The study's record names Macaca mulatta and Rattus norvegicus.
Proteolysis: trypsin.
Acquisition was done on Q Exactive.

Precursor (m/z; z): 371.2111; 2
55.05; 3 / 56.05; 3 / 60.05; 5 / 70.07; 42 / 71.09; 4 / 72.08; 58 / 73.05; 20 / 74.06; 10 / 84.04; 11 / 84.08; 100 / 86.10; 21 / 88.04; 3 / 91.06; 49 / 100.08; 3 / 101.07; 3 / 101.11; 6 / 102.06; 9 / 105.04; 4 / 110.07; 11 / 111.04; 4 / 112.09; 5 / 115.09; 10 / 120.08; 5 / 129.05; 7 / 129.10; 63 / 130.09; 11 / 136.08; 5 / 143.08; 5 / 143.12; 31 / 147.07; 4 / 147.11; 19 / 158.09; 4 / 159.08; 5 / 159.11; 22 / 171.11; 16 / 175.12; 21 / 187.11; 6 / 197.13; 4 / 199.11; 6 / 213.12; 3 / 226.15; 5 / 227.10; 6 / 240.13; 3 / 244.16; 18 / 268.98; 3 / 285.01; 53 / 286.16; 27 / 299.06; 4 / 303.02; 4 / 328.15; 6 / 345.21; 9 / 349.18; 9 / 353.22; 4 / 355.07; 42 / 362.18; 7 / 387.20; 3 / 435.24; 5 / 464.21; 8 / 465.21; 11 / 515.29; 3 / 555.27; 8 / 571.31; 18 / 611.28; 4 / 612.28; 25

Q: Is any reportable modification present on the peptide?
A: No modification to report.

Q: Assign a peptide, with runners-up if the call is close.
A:
1. VAPETPK	almost certain, 98%

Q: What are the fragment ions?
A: imm K-NH3 84.08 | y1-H2O 129.10 | imm V 72.08 | imm P 70.07 | a2 143.12 | y5++ 286.16 | y1 147.11 | y5 571.31 | y2 244.16 | b2 171.11 | y1-NH3 130.09 | imm E-H2O 84.04 | imm T 74.06 | y3 345.21 | imm E 102.06 | internal PET 328.15 | imm K 101.11 | y2-H2O 226.15

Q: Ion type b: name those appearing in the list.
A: b2.

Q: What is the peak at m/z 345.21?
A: m/z 345.21: y3, the last 3 residues (TPK), charge 1+.